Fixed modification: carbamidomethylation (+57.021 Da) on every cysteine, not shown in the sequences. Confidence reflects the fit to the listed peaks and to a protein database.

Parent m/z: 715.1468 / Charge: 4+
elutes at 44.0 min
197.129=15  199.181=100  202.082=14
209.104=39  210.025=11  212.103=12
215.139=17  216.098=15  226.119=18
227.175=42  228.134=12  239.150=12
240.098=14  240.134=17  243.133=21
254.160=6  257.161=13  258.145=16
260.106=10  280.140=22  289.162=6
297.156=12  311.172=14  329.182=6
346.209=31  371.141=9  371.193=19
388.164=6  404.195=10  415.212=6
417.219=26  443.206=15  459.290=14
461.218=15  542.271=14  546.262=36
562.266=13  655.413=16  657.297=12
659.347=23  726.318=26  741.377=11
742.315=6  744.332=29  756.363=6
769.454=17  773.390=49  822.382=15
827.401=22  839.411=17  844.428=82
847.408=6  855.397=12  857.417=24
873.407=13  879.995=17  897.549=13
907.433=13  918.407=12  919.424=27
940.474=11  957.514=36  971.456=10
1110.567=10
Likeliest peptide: LILEQMQKDPQALSDHLKNPVIAQK (confidence 90%)
Modifications: none
Molecular formula: C126H213N35O38S
Mass error: +1.7 ppm
Neutral mass: 2856.558 Da
Peaks accounted for: a(2) = 199.181; b(2) = 227.175; y(2)-H2O = 257.161; y(2)-NH3 = 258.145; int(PQA) = 297.156; int(NPV) = 311.172; y(3)-NH3 = 329.182; y(3) = 346.209; int(LEQ) = 371.193; int(QMQ) = 388.164; y(4) = 459.290; y(6) = 655.413; y(7) = 769.454; y(16)^2 = 879.995; y(8) = 897.549

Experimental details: The biological source of the sample is Xenopus laevis. The study isolates L-bodies, RNA-protein condensates involved in RNA localization in Xenopus oocytes, and characterizes their proteome. Cross-linked stage II oocyte lysate was separated by size-exclusion chromatography, and void-volume fraction pools were immunoprecipitated with antibodies against an hnRNP protein or Staufen, or with control IgG, for LC-MS/MS. Enzyme used for proteolysis: trypsin. Mass spectrometer used: Q Exactive.